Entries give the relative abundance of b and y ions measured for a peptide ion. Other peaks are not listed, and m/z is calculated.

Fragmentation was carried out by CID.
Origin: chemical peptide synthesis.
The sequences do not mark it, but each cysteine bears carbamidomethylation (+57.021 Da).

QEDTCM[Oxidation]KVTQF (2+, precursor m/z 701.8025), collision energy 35
258.11   6 (b2+)
294.14   25 (y2+)
373.14   6 (b3+)
385.20   1 (y6++)
395.19   42 (y3+)
455.18   2 (b7++)
465.21   2 (y7++)
474.18   9 (b4+)
494.26   5 (y4+)
504.71   3 (b8++)
515.74   13 (y8++)
555.23   14 (b9++)
573.25   10 (y9++)
619.26   100 (b10++)
622.36   21 (y5+)
634.21   12 (b5+)
637.77   8 (y10++)
769.39   13 (y6+)
781.25   10 (b6+)
909.34   8 (b7+)
929.42   15 (y7+)
1008.41   46 (b8+)
1030.47   12 (y8+)
1109.46   41 (b9+)
1145.50   17 (y9+)
1237.52   1 (b10+)
1274.54   1 (y10+)

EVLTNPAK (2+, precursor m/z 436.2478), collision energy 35
147.11   6 (y1+)
215.13   1 (y4++)
218.15   2 (y2+)
229.12   9 (b2+)
265.65   1 (y5++)
315.20   65 (y3+)
322.19   58 (y6++)
342.20   3 (b3+)
371.73   1 (y7++)
429.25   100 (y4+)
443.25   1 (b4+)
530.29   90 (y5+)
557.29   1 (b5+)
643.38   39 (y6+)
654.35   1 (b6+)
725.38   1 (b7+)
742.45   1 (y7+)

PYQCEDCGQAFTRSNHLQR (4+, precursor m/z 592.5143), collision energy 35
175.12   1 (y1+)
185.11   1 (y4+++)
223.13   1 (y5+++)
252.14   1 (y6+++)
261.12   5 (b2+)
277.16   2 (y4++)
303.18   3 (y2+)
304.17   7 (y7+++)
337.85   1 (y8+++)
386.88   3 (y9+++)
389.18   14 (b3+)
410.55   5 (y10+++)
416.26   6 (y3+)
453.24   4 (y11+++)
455.75   5 (y7++)
472.25   10 (y12+++)
506.28   16 (y8++)
525.59   29 (y13+++)
549.21   18 (b4+)
553.32   7 (y4+)
563.93   18 (y14+++)
579.81   100 (y9++)
606.95   9 (y15+++)
615.33   63 (y10++)
651.27   7 (b16+++)
660.29   15 (y16+++)
667.36   4 (y5+)
678.26   17 (b5+)
679.36   22 (y11++)
688.96   2 (b17+++)
702.98   17 (y17+++)
707.87   56 (y12++)
731.65   3 (b18+++)
754.40   3 (y6+)
757.33   20 (y18+++)
787.88   26 (y13++)
793.28   21 (b6+)
807.33   4 (b13++)
845.40   8 (y14++)
850.84   1 (b14++)
907.86   2 (b15++)
909.92   3 (y15++)
910.50   3 (y7+)
953.31   6 (b7+)
976.39   2 (b16++)
989.93   5 (y16++)
1010.33   4 (b8+)
1011.54   1 (y8+)
1053.96   1 (y17++)
1096.97   1 (b18++)
1138.39   1 (b9+)
1158.61   1 (y9+)

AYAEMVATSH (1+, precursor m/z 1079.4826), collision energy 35
306.14   2 (b3+)
344.16   28 (y3+)
415.19   77 (y4+)
435.19   12 (b4+)
514.26   44 (y5+)
566.23   39 (b5+)
645.30   57 (y6+)
665.30   84 (b6+)
736.33   100 (b7+)
774.35   32 (y7+)
837.38   74 (b8+)
845.38   35 (y8+)
924.41   52 (b9+)
1008.45   12 (y9+)

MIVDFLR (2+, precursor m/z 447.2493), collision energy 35
175.12   1 (y1+)
245.13   33 (b2+)
288.20   1 (y2+)
325.19   1 (y5++)
344.20   6 (b3+)
381.73   1 (y6++)
435.27   4 (y3+)
459.23   2 (b4+)
550.30   17 (y4+)
606.30   1 (b5+)
649.37   100 (y5+)
719.38   1 (b6+)
762.45   7 (y6+)

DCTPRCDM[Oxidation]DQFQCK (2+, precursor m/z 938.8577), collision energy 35
276.06   1 (b2+)
307.14   6 (y2+)
377.11   1 (b3+)
435.20   3 (y3+)
453.17   1 (b7++)
474.17   1 (b4+)
526.68   1 (b8++)
544.21   1 (y8++)
582.27   7 (y4+)
584.20   1 (b9++)
630.27   2 (b5+)
648.23   1 (b10++)
702.28   1 (y10++)
710.33   33 (y5+)
721.76   3 (b11++)
750.81   14 (y11++)
785.79   1 (b12++)
790.30   5 (b6+)
801.33   5 (y12++)
825.36   6 (y6+)
865.80   3 (b13++)
881.34   100 (y13++)
905.32   30 (b7+)
972.39   15 (y7+)
1052.36   7 (b8+)
1087.42   2 (y8+)
1167.39   40 (b9+)
1247.45   2 (y9+)
1295.44   10 (b10+)
1403.55   1 (y10+)
1442.51   10 (b11+)
1500.60   2 (y11+)
1570.57   11 (b12+)
1601.65   1 (y12+)
1730.60   1 (b13+)

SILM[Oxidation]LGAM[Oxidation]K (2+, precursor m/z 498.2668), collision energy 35
147.11   1 (y1+)
201.12   16 (b2+)
211.61   1 (y4++)
268.15   1 (y5++)
294.15   3 (y2+)
314.21   8 (b3+)
341.67   1 (y6++)
365.19   6 (y3+)
398.21   100 (y7++)
422.21   30 (y4+)
454.75   18 (y8++)
461.24   13 (b4+)
535.29   21 (y5+)
574.33   16 (b5+)
631.35   4 (b6+)
682.33   27 (y6+)
702.39   3 (b7+)
795.41   70 (y7+)
849.42   7 (b8+)
908.49   1 (y8+)